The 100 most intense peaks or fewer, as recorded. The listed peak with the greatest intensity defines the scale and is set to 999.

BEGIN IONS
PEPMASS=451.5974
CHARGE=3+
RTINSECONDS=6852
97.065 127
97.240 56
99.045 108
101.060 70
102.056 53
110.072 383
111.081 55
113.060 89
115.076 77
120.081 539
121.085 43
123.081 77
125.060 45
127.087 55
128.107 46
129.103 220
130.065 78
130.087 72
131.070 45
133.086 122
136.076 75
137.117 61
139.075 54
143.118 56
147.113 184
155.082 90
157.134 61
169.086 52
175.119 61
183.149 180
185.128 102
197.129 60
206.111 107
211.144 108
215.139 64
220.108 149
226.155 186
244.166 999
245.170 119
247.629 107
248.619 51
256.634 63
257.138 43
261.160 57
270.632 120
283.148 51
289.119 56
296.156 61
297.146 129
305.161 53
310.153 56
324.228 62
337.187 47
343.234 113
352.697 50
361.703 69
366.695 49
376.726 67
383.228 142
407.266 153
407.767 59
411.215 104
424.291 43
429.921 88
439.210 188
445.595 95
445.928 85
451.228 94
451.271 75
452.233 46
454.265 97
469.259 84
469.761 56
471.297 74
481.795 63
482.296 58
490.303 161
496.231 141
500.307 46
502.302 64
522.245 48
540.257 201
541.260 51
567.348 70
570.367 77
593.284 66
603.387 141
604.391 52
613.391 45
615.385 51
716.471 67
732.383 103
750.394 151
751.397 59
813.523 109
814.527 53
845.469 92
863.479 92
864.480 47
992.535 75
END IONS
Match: [Delta:H(2)C(2)]-AGFHTPLLFVPK (prob. 85%); something else (prob. 15%)
Calculated monoisotopic mass: 1351.7652 Da; Intensity explained: 61%; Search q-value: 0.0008; Protein: Dipeptidase B, isoform A (Dip-B, Q9VFQ9); Protein positions: 98-109; Neutral mass: 1351.770 Da
Peak identities: 244.166 = y2, 120.081 = F immonium, 110.072 = H immonium, 129.103 = y1-H2O, 540.257 = b5, 439.210 = b4, 226.155 = y2-H2O, 147.113 = y1, 183.149 = PL-CO internal, 490.303 = y4, 407.266 = y7^2, 750.394 = b7, 220.108 = b4^2, 603.387 = y5, 270.632 = b5^2, 245.170 = y2+i, 343.234 = y3, 813.523 = y7, 211.144 = PL internal, 411.215 = a4, 732.383 = b7-H2O, 445.595 = precursor-H2O^3, 863.479 = b8, 845.469 = b8-H2O, 155.082 = b2, 445.928 = precursor-H2O^3+i, 570.367 = PLLFV internal, 992.535 = b9-H2O, 471.297 = PLLF internal, 130.087 = y1-NH3, 716.471 = y6, 324.228 = PLL internal, 197.129 = VP internal, 751.397 = b7+i, 407.767 = y7^2+i, 261.160 = LF internal, 310.153 = b6-H2O^2, 127.087 = a2, 814.527 = y7+i, 604.391 = y5+i, 541.260 = b5+i, 366.695 = b7-H2O^2, 522.245 = b5-H2O, 864.480 = b8+i, 121.085 = F immonium+i

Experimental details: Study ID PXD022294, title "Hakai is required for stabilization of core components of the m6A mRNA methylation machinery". The sample is from Drosophila melanogaster. Experimental condition: strain: S2R+; material: cells; silac mix: Hakai knockdown (heavy) vs lacZ control knockdown (light), forward. Proteins were digested with trypsin. Instrument used: Q Exactive Plus. Fragmentation used: HCD.